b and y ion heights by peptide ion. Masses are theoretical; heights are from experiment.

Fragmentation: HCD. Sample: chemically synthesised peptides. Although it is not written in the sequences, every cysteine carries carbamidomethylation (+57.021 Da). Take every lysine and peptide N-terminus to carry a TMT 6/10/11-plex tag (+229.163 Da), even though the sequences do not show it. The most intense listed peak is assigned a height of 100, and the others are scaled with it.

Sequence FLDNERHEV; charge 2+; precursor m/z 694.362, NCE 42
	783.374 = 100 y6
	377.239 = 93 b1
	605.350 = 91 b3
	384.188 = 67 y3
	848.435 = 46 b5
	719.393 = 40 b4
	490.323 = 39 b2
	502.772 = 39 b6++
	540.289 = 35 y4
	1011.485 = 25 y8
	898.401 = 18 y7
	635.823 = 13 b8++
	669.331 = 9 y5

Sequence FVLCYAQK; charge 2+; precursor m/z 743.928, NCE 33
	377.239 = 100 b1
	476.307 = 84 b2
	376.276 = 52 y1
	589.391 = 47 b3
	575.371 = 40 y3
	898.465 = 35 y5
	504.334 = 34 y2
	738.435 = 34 y4
	1011.549 = 31 y6
	749.422 = 29 b4
	1110.618 = 19 y7
	912.485 = 15 b5
	983.522 = 14 b6
	449.736 = 1 y5++

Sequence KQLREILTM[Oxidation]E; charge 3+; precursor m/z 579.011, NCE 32
	557.361 = 100 b5++
	720.969 = 83 b8++
	670.445 = 79 b7++
	613.903 = 47 b6++
	148.060 = 38 y1
	295.096 = 35 y2
	794.486 = 13 b9++
	396.144 = 12 y3
	294.218 = 9 b1++
	358.247 = 7 b2++
	492.840 = 7 b4++
	414.789 = 6 b3++

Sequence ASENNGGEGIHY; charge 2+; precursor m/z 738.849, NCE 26
	1158.559 = 100 b10
	648.312 = 73 b11++
	319.140 = 57 y2
	1045.475 = 50 b9
	988.453 = 23 b8
	489.246 = 7 y4
	745.368 = 7 b5
	802.389 = 7 b6
	859.411 = 7 b7
	517.282 = 3 b3

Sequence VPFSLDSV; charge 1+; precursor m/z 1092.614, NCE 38
	329.239 = 100 b1
	660.392 = 11 b4
	573.360 = 9 b3
	426.291 = 8 b2
	888.503 = 7 b6
	764.383 = 6 y7
	205.118 = 4 y2
	320.145 = 2 y3
	773.476 = 2 b5
	520.261 = 1 y5

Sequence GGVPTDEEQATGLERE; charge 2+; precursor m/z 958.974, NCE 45
	344.213 = 100 b2
	443.282 = 60 b3
	287.192 = 22 b1
	756.409 = 22 b6
	304.162 = 20 y2
	885.452 = 9 b7
	903.453 = 9 y8
	1032.496 = 9 y9
	1014.494 = 8 b8
	1161.538 = 8 y10
	641.382 = 7 b5
	603.310 = 6 y5
	704.357 = 4 y6
	775.394 = 4 y7
	148.060 = 3 y1
	433.204 = 3 y3
	546.288 = 3 y4
	1142.553 = 2 b9
	1474.666 = 2 y13

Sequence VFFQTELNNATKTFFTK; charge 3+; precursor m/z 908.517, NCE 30
	1198.157 = 100 y16++
	329.239 = 75 b1
	1124.623 = 64 y15++
	872.508 = 60 y5
	1051.088 = 48 y14++
	987.059 = 44 y13++
	926.522 = 41 b12++
	476.307 = 39 b2
	872.014 = 38 y11++
	624.392 = 30 y3
	977.046 = 29 b13++
	771.460 = 27 y4
	981.524 = 26 b6
	477.323 = 25 y2
	623.375 = 25 b3
	815.472 = 25 y10++
	376.276 = 24 y1
	751.434 = 24 b4
	1050.580 = 24 b14++
	1124.114 = 23 b15++
	665.910 = 22 y7++
	701.429 = 21 y8++
	758.450 = 19 y9++
	936.535 = 17 y12++
	615.387 = 16 y6++
	1094.608 = 14 b7
	1174.638 = 13 b16++
	852.482 = 12 b5
	1229.766 = 11 y6
	1330.813 = 10 y7
	1208.651 = 9 b8
	1322.694 = 7 b9
	1393.731 = 6 b10
	1494.779 = 5 b11
	1515.894 = 3 y9
	1629.937 = 3 y10
	1852.037 = 1 b12

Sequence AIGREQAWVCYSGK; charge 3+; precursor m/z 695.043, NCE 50
	301.207 = 100 b1
	414.291 = 54 b2
	376.276 = 41 y1
	520.329 = 40 y3
	471.313 = 33 b3
	433.297 = 31 y2
	756.457 = 25 b5
	683.393 = 17 y4
	314.211 = 14 b4++
	442.761 = 14 b6++
	843.423 = 14 y5
	571.319 = 13 b8++
	378.732 = 9 b5++
	884.515 = 9 b6
	478.280 = 7 b7++
	942.492 = 7 y6
	1141.632 = 6 b8
	627.414 = 5 b4

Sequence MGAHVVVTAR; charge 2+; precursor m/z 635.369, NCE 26
	909.526 = 100 y9
	175.119 = 93 y1
	361.211 = 73 b1
	412.736 = 62 b6++
	489.269 = 39 b3
	781.468 = 39 y7
	824.465 = 36 b6
	1095.618 = 34 b9
	923.533 = 33 b7
	462.270 = 29 b7++
	725.397 = 29 b5
	644.409 = 25 y6
	363.202 = 22 b5++
	347.204 = 19 y3
	512.794 = 18 b8++
	418.232 = 17 b2
	545.341 = 17 y5
	852.505 = 17 y8
	1024.581 = 14 b8
	455.267 = 9 y9++

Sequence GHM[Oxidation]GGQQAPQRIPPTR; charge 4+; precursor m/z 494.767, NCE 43
	424.251 = 100 b2
	470.272 = 70 y4
	175.119 = 69 y1
	287.192 = 57 b1
	212.629 = 37 b2++
	583.356 = 21 y5
	482.788 = 17 y8++
	373.219 = 15 y3
	518.307 = 15 y9++
	582.336 = 12 y10++
	703.387 = 11 y13++
	286.147 = 10 b3++
	314.657 = 7 b4++
	343.168 = 6 b5++
	646.365 = 6 y11++
	407.197 = 5 b6++
	235.640 = 4 y4++
	674.876 = 4 y12++
	276.167 = 3 y2
	434.262 = 3 y7++

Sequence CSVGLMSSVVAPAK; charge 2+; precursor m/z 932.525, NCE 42
	544.366 = 100 y3
	376.276 = 78 y1
	633.323 = 70 b4
	477.233 = 63 b2
	390.201 = 61 b1
	746.407 = 44 b5
	615.403 = 37 y4
	576.301 = 34 b3
	877.447 = 19 b6
	447.313 = 13 y2
	964.479 = 13 b7
	1051.511 = 12 b8
	714.471 = 8 y5
	1150.580 = 7 b9
	1249.648 = 4 b10
	813.540 = 2 y6
	900.572 = 2 y7
	987.604 = 2 y8

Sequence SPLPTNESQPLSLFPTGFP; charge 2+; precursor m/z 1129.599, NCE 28
	1183.616 = 100 b9
	518.261 = 74 y5
	1740.937 = 39 b14
	527.339 = 35 b3
	665.329 = 27 y6
	1593.869 = 23 b13
	1393.752 = 20 b11
	968.525 = 11 b7
	1055.557 = 11 b8
	1480.785 = 11 b12
	1075.582 = 9 y10
	263.139 = 7 y2
	116.071 = 6 y1
	317.202 = 6 b1
	839.482 = 5 b6
	725.440 = 4 b5
	421.208 = 3 y4
	320.160 = 2 y3

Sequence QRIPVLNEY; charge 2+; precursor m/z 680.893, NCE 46
	514.330 = 100 b2
	362.737 = 93 b4++
	358.229 = 72 b1
	412.271 = 69 b5++
	182.081 = 55 y1
	823.535 = 45 b5
	525.835 = 31 b7++
	468.813 = 21 b6++
	627.414 = 21 b3
	724.467 = 17 b4
	936.619 = 14 b6
	1050.662 = 10 b7
	734.372 = 7 y6
	1003.557 = 3 y8